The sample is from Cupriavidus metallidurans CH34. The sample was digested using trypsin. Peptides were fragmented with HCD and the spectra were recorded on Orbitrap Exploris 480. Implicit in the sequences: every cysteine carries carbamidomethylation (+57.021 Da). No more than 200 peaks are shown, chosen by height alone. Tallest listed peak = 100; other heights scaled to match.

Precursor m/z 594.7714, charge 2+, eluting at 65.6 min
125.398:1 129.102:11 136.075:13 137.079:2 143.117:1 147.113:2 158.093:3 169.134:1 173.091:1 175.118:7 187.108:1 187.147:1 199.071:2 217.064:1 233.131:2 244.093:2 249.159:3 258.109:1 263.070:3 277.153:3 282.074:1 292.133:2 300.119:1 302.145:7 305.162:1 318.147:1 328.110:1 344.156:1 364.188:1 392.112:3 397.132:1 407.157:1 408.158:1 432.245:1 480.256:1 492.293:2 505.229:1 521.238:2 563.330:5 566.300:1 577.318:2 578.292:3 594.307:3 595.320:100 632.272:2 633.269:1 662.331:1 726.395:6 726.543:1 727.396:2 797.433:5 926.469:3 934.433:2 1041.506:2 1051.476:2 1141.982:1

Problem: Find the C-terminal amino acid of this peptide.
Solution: R, arginine.

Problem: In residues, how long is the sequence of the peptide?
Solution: A total of 10 residues.

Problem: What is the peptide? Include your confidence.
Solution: M[Oxidation]DEAYAAVFR
Estimated confidence: near certain, 99%

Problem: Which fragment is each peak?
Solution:
* 136.075 = immonium Y
* 175.118 = y1+
* 726.395 = y6+
* 797.433 = y7+
* 563.330 = y5+
* 392.112 = b3+
* 158.093 = y1-NH3+
* 926.469 = y8+
* 263.070 = b2+
* 727.396 = y6+ M+1
* 199.071 = b2-CH4SO+
* 1041.506 = y9+
* 137.079 = immonium Y M+1
* 492.293 = y4+
* 305.162 = y2-NH3+

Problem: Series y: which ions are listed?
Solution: y1, y4, y5, y6, y7, y8 and y9.